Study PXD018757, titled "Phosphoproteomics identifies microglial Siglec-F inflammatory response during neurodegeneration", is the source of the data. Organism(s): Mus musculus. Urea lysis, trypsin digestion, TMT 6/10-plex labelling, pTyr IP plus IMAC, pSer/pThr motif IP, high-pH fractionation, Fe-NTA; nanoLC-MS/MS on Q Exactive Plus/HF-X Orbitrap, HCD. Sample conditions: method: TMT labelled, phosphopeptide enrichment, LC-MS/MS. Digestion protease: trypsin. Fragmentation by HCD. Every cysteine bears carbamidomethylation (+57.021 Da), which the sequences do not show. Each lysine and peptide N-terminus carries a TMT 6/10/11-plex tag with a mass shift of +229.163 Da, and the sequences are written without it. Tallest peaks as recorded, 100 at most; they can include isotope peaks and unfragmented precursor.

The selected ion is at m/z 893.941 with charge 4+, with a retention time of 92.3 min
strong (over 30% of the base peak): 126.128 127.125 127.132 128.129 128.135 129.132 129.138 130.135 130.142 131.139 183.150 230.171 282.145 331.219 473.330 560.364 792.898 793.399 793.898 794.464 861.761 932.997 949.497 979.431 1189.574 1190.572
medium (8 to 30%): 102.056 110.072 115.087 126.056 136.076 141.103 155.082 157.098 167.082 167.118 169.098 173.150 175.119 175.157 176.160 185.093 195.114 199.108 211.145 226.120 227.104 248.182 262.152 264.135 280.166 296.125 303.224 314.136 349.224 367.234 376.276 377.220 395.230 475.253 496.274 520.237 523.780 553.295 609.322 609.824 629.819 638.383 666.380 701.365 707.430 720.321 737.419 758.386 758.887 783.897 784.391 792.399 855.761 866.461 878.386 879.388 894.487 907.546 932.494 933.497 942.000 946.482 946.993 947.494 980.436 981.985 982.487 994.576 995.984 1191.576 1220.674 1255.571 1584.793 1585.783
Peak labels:
immonium E: 102.056
reporter: 126.128
reporter: 127.125
reporter: 127.132
reporter: 128.129
reporter: 128.135
reporter: 129.132
reporter: 129.138
reporter: 130.135
reporter: 130.142
reporter: 131.139
y1: 175.119
intact tag: 230.171
y2: 262.152
int(PPS-H2O): 264.135
int(PPS): 282.145
a1: 303.224
b1: 331.219
int(LPPS): 395.230
y4: 520.237
b10++: 609.322
b10++ iso1: 609.824
b12++: 701.365
y6: 720.321
b13++: 758.386
b13++ iso1: 758.887
y15++: 792.399
b14-H3PO4++: 792.898
b14-H3PO4++ iso1: 793.399
b14-H3PO4++ iso2: 793.898
y24+++: 861.761
y8: 878.386
y8 iso1: 879.388
y9: 979.431
y9 iso1: 980.436
y11: 1189.574
y11 iso1: 1190.572
y11 iso2: 1191.576
b14-H3PO4: 1584.793
Peptide call: TPASSSETARPSNS(ph)PPLPPSLPLTGTAEEESR (prob. 80%); else TPAS(ph)SSETARPSNSPPLPPSLPLTGTAEEESR (prob. 10%); else TPASS(ph)SETARPSNSPPLPPSLPLTGTAEEESR (prob. 5%)
The doubt is over which residue is modified.
Source protein: Echinoderm microtubule-associated protein-like 4 (Eml4, Q3UMY5)
Taxon: Mus musculus
Precursor neutral mass: 3571.735 Da